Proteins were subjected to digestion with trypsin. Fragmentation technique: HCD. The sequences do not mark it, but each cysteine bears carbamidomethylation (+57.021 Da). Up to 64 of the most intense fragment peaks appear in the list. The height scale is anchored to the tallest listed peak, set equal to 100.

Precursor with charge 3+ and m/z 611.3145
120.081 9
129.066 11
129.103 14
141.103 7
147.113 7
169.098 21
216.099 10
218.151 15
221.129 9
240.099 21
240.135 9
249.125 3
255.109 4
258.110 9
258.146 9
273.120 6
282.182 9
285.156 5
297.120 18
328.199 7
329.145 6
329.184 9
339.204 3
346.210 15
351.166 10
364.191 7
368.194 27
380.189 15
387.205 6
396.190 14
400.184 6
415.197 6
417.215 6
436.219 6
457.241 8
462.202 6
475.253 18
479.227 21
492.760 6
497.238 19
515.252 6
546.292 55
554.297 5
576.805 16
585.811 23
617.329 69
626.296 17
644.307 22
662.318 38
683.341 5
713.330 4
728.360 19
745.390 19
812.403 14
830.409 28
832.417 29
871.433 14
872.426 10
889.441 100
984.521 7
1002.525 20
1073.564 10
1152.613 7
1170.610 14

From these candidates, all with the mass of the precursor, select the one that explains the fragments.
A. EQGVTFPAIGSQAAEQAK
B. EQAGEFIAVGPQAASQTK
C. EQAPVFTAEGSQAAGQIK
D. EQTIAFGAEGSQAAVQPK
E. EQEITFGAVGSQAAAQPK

The answer is A, EQGVTFPAIGSQAAEQAK.

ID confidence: 0.99
Ion assignments: 120.081 -> imm. F, 129.103 -> y1-18, 141.103 -> int PA-28, 147.113 -> y1, 169.098 -> int PA, 216.099 -> int SQ, 218.151 -> y2, 221.129 -> int TF-28, 240.099 -> b2-18, 240.135 -> int GVT-18, 249.125 -> int TF, 255.109 -> int GSQ-18, 258.110 -> b2, 258.146 -> int GVT, 273.120 -> int GSQ, 282.182 -> int PAI, 285.156 -> int QGV, 297.120 -> b3-18, 328.199 -> y3-18, 329.145 -> int AEQ, 329.184 -> y3-17, 339.204 -> int PAIG, 346.210 -> y3, 364.191 -> y7-18^2, 396.190 -> b4-18, 400.184 -> int QAAE, 417.215 -> int TFPA, 436.219 -> y9-18^2, 457.241 -> y4-18, 475.253 -> y4, 492.760 -> y10-18^2, 497.238 -> b5-18, 515.252 -> b5, 546.292 -> y5, 554.297 -> int PAIGSQ, 576.805 -> y12-18^2, 585.811 -> y12^2, 617.329 -> y6, 644.307 -> b6-18, 662.318 -> b6, 728.360 -> y7-17, 745.390 -> y7, 812.403 -> b8-18, 830.409 -> b8, 832.417 -> y8, 871.433 -> y9-18, 889.441 -> y9, 984.521 -> y10-18, 1002.525 -> y10, 1073.564 -> y11, 1152.613 -> y12-18, 1170.610 -> y12